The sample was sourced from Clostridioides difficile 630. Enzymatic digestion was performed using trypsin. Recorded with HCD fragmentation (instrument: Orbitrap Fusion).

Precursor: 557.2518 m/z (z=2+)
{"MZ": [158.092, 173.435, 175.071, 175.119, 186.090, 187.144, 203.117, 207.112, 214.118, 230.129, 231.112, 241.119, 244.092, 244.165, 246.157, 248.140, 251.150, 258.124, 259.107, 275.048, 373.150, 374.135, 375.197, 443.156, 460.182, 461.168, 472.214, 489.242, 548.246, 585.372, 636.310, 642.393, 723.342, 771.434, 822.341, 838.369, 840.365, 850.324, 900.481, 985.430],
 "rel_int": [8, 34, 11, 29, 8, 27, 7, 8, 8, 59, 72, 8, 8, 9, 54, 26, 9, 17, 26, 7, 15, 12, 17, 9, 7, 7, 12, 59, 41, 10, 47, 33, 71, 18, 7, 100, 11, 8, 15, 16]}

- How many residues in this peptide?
  9 residues.

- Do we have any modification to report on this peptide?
  No modification to report.

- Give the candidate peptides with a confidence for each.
  QFDSFNEAR 99%

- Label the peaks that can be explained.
  838.37: y7, 723.34: y6, 489.24: y4, 246.16: y2, 636.31: y5, 548.25: precursor-H2O^2+, 175.12: y1, 259.11: b2-NH3, 248.14: a2, 375.20: y3, 258.12: b2-H2O, 985.43: y8, 373.15: b3-H2O, 374.14: b3-NH3, 472.21: y4-NH3, 244.09: internal NE, 158.09: y1-NH3, 460.18: b4-H2O, 461.17: b4-NH3

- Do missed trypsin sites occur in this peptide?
  None were missed.

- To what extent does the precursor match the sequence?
  Calculated m/z: 557.2516; error: +0.3 ppm.